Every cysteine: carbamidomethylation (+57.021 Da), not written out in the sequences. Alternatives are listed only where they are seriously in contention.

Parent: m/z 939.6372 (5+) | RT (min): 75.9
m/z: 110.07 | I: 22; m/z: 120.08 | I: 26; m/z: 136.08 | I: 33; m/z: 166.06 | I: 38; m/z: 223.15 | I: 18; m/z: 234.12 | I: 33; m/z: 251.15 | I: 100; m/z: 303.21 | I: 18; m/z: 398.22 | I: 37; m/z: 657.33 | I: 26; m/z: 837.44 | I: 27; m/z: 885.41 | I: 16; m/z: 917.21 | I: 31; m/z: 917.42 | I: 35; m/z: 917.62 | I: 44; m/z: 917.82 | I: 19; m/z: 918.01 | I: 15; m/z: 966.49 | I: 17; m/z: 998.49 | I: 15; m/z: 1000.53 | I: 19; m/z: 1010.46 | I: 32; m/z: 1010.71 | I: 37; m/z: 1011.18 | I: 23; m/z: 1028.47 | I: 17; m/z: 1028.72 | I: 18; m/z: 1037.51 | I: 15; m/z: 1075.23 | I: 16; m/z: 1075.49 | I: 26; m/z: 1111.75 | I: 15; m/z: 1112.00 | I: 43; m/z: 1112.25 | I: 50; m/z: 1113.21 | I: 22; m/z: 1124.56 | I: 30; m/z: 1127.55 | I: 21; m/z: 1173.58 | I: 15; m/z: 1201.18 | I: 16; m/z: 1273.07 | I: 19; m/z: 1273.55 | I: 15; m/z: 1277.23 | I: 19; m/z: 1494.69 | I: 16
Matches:
  IHFSTAPIQVFSTYSNEDYDRRNEDVDPMAASAEYELEKR	60%
Peak assignments: {"b2": 251.15, "b3": 398.22, "b4-H2O++": 234.12, "Imm-Y": 136.08, "y9": 1124.56, "y6": 837.44, "Imm-F": 120.08, "b6": 657.33, "Imm-H": 110.07, "y2": 303.21, "a2": 223.15, "y7": 966.49}

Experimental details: Derived from Homo sapiens. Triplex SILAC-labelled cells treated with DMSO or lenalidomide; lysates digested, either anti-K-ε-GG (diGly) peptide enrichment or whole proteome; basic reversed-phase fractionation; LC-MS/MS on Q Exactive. Conditions of this sample: extract: whole proteome; method: triplex SILAC (light/medium/heavy), basic reversed-phase fractionation, Q Exactive; silac mix: light lenalidomide 1 uM, medium lenalidomide 10 uM, heavy DMSO; fraction: 14. Protease used: trypsin. Ions fragmented via HCD.